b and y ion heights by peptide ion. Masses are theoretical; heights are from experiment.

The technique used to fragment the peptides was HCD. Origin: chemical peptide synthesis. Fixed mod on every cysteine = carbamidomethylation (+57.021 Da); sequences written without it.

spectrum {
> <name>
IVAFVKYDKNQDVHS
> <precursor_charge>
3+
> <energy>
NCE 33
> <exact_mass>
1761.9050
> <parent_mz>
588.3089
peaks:
106.050/3 "y1"
213.160/90 "b2"
243.109/91 "y2"
284.197/21 "b3"
342.177/37 "y3"
350.156/1 "y6^2"
414.204/2 "y7^2"
431.265/4 "b4"
457.204/12 "y4"
553.249/8 "y9^2"
585.263/8 "y5"
617.297/39 "y10^2"
666.831/27 "y11^2"
699.306/14 "y6"
711.375/3 "b12^2"
740.365/25 "y12^2"
775.884/100 "y13^2"
825.418/26 "y14^2"
827.401/13 "y7"
936.519/1 "b8"
942.428/17 "y8"
1105.491/30 "y9"
1233.586/13 "y10"
1332.654/3 "y11"
}

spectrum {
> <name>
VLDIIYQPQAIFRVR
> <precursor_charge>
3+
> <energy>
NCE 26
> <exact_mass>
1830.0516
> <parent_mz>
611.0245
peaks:
175.119/1 "y1"
213.160/13 "b2"
274.187/1 "y2"
328.187/15 "b3"
441.271/7 "b4"
493.798/5 "y8^2"
554.355/2 "b5"
557.828/5 "y9^2"
639.359/38 "y10^2"
695.901/40 "y11^2"
717.418/1 "b6"
752.443/20 "y12^2"
809.957/100 "y13^2"
866.499/12 "y14^2"
986.589/1 "y8"
}

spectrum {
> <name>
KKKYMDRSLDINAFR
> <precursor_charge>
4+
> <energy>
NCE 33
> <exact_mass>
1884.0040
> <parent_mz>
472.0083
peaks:
129.102/71 "b2^2"
161.597/1 "y2^2"
175.119/55 "y1"
197.116/4 "y3^2"
254.137/2 "y4^2"
257.197/15 "b2"
274.681/1 "b4^2"
310.679/1 "y5^2"
322.187/52 "y2"
346.524/1 "b8^3"
368.193/10 "y6^2"
384.218/3 "b9^3"
385.292/3 "b3"
393.224/89 "y3"
422.561/43 "b10^3"
424.735/1 "y7^2"
468.251/7 "y8^2"
475.766/1 "b7^2"
498.270/4 "b12^3"
507.267/83 "y4"
546.301/4 "y9^2"
575.824/5 "b9^2"
603.815/5 "y10^2"
620.352/7 "y5"
633.337/100 "b10^2"
669.335/5 "y11^2"
689.879/17 "b11^2"
735.378/2 "y6"
746.901/6 "b12^2"
750.867/4 "y12^2"
794.423/1 "b6"
814.914/1 "y13^2"
}